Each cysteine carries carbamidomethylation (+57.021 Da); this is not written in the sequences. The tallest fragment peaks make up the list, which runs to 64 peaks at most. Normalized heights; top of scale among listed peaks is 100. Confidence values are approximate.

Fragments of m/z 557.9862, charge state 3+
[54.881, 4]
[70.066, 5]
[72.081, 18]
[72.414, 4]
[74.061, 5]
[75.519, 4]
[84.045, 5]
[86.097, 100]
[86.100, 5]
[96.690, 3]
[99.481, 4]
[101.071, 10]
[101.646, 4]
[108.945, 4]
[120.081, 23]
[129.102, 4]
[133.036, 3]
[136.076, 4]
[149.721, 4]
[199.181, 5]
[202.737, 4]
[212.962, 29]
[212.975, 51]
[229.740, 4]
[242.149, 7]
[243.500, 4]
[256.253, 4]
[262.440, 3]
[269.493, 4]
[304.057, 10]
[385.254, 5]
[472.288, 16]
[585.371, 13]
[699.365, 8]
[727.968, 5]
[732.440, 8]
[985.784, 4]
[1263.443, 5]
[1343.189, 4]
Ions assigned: {"70.066": "immonium P", "72.081": "immonium V", "74.061": "a1+", "84.045": "immonium E-H2O", "86.097": "immonium L/I", "101.071": "immonium Q", "120.081": "immonium F", "242.149": "internal-IQ", "385.254": "y3+", "472.288": "y4+", "585.371": "y5+", "699.365": "b7+", "732.440": "y6+"}
Potential peptides:
  TGVQEALIQFLSPIR | 90%
Chemical formula: C76H126N20O22 | Explained intensity: 55% | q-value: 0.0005 | Species: Cryptococcus neoformans

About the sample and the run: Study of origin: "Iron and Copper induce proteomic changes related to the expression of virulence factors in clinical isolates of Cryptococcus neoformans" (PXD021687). The biological source of the sample is Cryptococcus neoformans VNI. Cells were broken by bead beating in lysis buffer and the cytoplasmic extract was cleaned on a concentrator gel. Proteins were reduced, alkylated and digested in-gel with trypsin. Label-free nanoLC-MS/MS was run on an EASY-nLC1000 with a Q Exactive HF. Sample details: strain: clinical isolate 2807 (VNI); material: cytoplasmic protein extract of yeast cells; medium: minimal medium. Peptides were produced with trypsin as the protease. Measurements were performed with Q Exactive HF as the instrument.